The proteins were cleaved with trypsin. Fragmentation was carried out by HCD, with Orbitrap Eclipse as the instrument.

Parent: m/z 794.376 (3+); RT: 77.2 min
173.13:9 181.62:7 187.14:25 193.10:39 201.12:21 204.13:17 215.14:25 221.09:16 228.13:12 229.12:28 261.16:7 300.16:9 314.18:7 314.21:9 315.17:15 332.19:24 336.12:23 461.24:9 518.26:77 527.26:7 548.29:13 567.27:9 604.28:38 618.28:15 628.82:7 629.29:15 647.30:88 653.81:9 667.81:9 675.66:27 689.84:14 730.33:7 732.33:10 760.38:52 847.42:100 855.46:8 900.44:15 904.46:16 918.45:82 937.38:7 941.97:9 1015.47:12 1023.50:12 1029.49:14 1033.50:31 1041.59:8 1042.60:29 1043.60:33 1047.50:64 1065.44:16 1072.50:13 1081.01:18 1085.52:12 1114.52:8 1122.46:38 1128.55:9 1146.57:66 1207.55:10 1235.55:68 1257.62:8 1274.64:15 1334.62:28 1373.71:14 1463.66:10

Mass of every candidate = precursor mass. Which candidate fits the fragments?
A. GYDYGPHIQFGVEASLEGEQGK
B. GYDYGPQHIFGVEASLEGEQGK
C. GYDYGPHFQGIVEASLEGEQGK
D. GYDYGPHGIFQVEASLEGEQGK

Answer C: GYDYGPHFQGIVEASLEGEQGK. Totals of matched b and y ions: 21 for A, 21 for B, 24 for C and 22 for D.

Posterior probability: 99%
Peaks accounted for:
  204.13 y2
  332.19 y3
  461.24 y4
  518.26 y5
  647.30 y6
  760.38 y7
  847.42 y8
  918.45 y9
  1047.50 y10
  1146.57 y11
  941.97 y18(2+)
  1023.50 y19(2+)
  1081.01 y20(2+)
  221.09 b2
  336.12 b3
  937.38 b8
  1065.44 b9
  1122.46 b10
  1235.55 b11
  618.28 b11(2+)
  1334.62 b12
  667.81 b12(2+)
  1463.66 b13
  732.33 b13(2+)
  314.18 y3-18
  315.17 y3-17
  629.29 y6-18
  900.44 y9-18
  1029.49 y10-18
  1128.55 y11-18
  904.46 y17-18(2+)
  1072.50 y20-17(2+)
  193.10 a2
  1207.55 a11
  173.13 internal SL-28
  201.12 internal SL
  229.12 internal VE
  300.16 internal VEA
  567.27 internal PHFQG